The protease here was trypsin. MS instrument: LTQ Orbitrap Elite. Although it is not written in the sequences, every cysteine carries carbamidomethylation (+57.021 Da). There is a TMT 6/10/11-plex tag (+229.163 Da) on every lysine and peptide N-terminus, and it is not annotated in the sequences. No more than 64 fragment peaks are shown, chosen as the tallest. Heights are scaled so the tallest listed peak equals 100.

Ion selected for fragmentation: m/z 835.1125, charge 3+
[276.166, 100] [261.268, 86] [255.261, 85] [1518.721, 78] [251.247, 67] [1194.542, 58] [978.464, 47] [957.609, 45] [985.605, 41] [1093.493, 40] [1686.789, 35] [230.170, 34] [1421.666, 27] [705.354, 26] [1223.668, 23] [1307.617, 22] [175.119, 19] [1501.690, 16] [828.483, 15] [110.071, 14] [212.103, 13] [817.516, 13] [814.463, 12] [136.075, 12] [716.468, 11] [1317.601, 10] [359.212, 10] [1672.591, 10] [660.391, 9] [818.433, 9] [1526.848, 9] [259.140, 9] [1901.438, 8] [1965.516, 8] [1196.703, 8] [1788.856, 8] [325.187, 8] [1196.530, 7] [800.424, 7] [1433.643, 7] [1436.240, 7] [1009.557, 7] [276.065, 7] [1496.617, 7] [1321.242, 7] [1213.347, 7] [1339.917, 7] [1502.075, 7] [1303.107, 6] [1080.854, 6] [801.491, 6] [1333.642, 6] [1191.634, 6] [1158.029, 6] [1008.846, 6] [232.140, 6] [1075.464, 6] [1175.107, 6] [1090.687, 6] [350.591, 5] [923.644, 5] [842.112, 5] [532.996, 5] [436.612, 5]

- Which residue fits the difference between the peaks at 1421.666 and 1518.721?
  The difference is 97.055, which corresponds to proline (P), residue mass 97.053.

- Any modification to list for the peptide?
  Nope.

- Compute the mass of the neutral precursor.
  Neutral mass: 2502.316 Da; formula: (m/z − 1.00728) × 3.

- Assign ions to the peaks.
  {"175.119": "y1+ +R", "276.166": "y2+ +T", "705.354": "y6+", "818.433": "y7+ +I", "978.464": "y8+ +C", "1093.493": "y9+ +D", "1194.542": "y10+ +T", "1307.617": "y11+ +L", "1421.666": "y12+ +N", "1518.721": "y13+ +P", "359.212": "b1+ +E", "716.468": "b2+ +K", "817.516": "b3+ +T", "985.605": "b5+ +PA", "1196.703": "b7+ +PN", "259.140": "y2-NH3+", "800.424": "y7-H2O+", "1501.690": "y13-NH3+", "957.609": "a5+", "212.103": "int(PN)", "276.065": "int(DC)", "325.187": "int(PNL)", "230.170": "cleaved tag"}

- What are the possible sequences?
  EKTPAPNLTDCISNIDTR (very strong, 99%)

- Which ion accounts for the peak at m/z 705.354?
  The signal at m/z 705.354 corresponds to y6+, namely the last 6 residues (SNIDTR), charge 1+.